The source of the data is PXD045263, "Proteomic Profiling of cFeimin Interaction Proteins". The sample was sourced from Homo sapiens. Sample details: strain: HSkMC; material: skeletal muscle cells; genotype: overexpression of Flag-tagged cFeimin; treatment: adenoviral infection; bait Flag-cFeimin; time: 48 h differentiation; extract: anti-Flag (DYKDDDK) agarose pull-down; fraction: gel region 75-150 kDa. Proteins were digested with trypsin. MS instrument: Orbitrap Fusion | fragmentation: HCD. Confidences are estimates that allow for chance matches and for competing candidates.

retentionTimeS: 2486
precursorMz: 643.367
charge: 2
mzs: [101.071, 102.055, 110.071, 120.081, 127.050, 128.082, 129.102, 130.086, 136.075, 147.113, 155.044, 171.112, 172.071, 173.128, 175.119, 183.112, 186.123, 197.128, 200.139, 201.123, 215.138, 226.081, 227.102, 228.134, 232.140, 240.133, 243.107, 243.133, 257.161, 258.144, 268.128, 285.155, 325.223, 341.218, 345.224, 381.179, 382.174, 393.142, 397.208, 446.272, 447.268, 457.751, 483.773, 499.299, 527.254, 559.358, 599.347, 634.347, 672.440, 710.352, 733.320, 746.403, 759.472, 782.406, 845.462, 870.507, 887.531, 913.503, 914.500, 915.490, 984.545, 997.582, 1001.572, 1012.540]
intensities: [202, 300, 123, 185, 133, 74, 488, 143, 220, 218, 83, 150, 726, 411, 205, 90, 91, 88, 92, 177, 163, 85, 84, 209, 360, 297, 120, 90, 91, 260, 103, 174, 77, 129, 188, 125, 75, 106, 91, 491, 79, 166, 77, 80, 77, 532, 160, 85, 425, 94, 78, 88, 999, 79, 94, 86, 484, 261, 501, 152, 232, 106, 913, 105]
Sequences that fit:
* GNINQSLLTLGR (prob. 99%)
Modifications: none
Theoretical neutral mass: 1284.7150 Da
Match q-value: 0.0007
From protein: Kinesin-like protein KIF11 (KIF11, P52732)
Location: 286-297
Organism: Homo sapiens
Measured neutral mass: 1284.719 Da
Order not shown by the fragments: G1-N2
Identified fragments:
  101.071 immonium Q
  155.044 b2-NH3
  171.112 internal LG
  172.071 b2
  173.128 internal SL-CO
  175.119 y1
  183.112 internal SL-H2O
  197.128 internal LT-H2O
  200.139 internal NI-CO
  201.123 internal SL
  215.138 internal LT
  228.134 internal NI
  232.140 y2
  243.107 internal NQ
  257.161 a3
  268.128 b3-NH3
  285.155 b3
  345.224 y3
  382.174 b4-NH3
  446.272 y4
  527.254 b5
  559.358 y5
  672.440 y6
  710.352 b7-NH3
  759.472 y7
  870.507 y8-NH3
  887.531 y8
  984.545 y9-NH3
  1001.572 y9